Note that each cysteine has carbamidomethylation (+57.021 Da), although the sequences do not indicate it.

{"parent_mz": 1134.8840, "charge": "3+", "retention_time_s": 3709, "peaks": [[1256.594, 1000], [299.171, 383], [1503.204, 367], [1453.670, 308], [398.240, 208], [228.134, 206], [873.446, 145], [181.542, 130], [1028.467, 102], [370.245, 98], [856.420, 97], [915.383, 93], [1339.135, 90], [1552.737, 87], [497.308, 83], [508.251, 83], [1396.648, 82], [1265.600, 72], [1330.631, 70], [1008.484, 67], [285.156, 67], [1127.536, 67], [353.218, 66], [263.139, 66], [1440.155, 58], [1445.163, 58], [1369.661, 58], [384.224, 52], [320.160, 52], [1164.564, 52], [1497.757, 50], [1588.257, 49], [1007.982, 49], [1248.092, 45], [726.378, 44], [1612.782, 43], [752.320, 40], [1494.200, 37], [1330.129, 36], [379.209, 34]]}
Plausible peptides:
* LNAVVNDFW[Oxidation]AEISESVDKIEVLYEDEGFR (0.90)
Mods: oxidation on W9
Elemental formula: C153H228N36O52
Theoretical neutral mass: 3401.6303 Da
Protein match: 26S proteasome non-ATPase regulatory subunit 1 (PSMD1, Q99460)
Taxon: Homo sapiens
Residues the ladder does not order: L1-N2, A10-I12, S13-V16, I19-E20, E24-D25, G27-R29
Ions assigned: 299.171 [b3], 1503.204 [y25 2+], 1453.670 [y24 2+], 398.240 [b4], 228.134 [b2], 873.446 [b8], 1028.467 [y8], 370.245 [a4], 915.383 [y7], 1339.135 [y22 2+], 1552.737 [y26 2+], 497.308 [b5], 508.251 [y4], 1396.648 [y23 2+], 1265.600 [y21 2+], 1330.631 [y22-NH3 2+], 1008.484 [b18-H2O 2+], 285.156 [int(NAV)], 1127.536 [y9], 1445.163 [y24-NH3 2+], 1369.661 [y11], 384.224 [int(NAVV)], 1164.564 [y20 2+], 1497.757 [y12], 1588.257 [y27 2+], 1007.982 [y17 2+], 726.378 [b7], 1612.782 [y13], 752.320 [y6], 1494.200 [y25-H2O 2+], 1330.129 [y22-H2O 2+], 379.209 [y3]

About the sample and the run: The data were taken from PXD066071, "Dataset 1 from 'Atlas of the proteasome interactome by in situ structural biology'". Organism(s): Homo sapiens. The sample: treatment: in situ SDA crosslinking with UV; fraction: SEC fraction 5. Digestion enzyme: trypsin. Mass spectrometer: Orbitrap Eclipse.